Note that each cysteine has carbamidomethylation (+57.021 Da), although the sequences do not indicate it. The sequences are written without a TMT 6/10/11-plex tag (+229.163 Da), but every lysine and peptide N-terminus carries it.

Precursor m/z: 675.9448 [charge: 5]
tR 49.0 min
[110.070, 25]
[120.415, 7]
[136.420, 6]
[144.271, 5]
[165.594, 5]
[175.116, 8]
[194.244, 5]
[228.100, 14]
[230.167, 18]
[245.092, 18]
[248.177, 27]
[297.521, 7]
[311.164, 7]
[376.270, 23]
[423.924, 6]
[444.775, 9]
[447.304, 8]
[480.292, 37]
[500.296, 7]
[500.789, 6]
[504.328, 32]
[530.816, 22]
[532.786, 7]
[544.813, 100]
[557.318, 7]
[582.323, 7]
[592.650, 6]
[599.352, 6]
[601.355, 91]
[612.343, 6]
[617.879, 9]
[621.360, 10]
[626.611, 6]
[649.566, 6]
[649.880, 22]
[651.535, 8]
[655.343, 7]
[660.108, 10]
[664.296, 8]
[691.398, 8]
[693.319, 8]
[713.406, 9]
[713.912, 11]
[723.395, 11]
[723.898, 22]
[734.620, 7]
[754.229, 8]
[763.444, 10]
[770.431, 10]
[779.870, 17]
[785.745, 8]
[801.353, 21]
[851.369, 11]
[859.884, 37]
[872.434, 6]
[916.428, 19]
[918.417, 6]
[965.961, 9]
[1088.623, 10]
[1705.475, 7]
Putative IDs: {"TKEAAELPM[+15.9949]VICGNKNDHSELCR": "99%"}
Chemical formula: C133[13C]12H242N37[15N]3O45S3
Theoretical neutral mass: 3374.7354 Da
Bond coverage: 12 of 22
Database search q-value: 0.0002
From protein: GTP-binding protein Rhes (Rasd2, P63032)
Protein positions: 127-149
Order not shown by the fragments: T1-A4, G13-D17, S19-C22
Explained peaks: y1 at 175.116, y5 at 664.296, y6 at 801.353, y11²⁺ at 779.870, y12²⁺ at 859.884, y13²⁺ at 916.428, y14²⁺ at 965.961, y15³⁺ at 693.319, b4²⁺ at 444.775, b5²⁺ at 480.292, b6 at 1088.623, b6²⁺ at 544.813, b7²⁺ at 601.355, b8²⁺ at 649.880, b9²⁺ at 723.395, y12-NH3²⁺ at 851.369, int(PM[+15.9949]) at 245.092, imm H at 110.070, whole tag at 230.167

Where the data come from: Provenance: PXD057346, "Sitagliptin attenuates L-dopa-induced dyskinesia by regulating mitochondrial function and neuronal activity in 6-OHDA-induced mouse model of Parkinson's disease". Derived from Mus musculus. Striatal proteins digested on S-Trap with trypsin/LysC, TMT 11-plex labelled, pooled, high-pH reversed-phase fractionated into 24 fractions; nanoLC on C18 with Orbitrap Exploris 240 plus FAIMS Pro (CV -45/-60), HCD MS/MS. Experimental condition: run type: fraction series; material: striatum; mixed conditions: vehicle + L-dopa and sitagliptin + L-dopa; fraction: fraction 07. Proteins were proteolysed with trypsin. The instrument was Orbitrap Exploris 240, and the fragmentation method was HCD.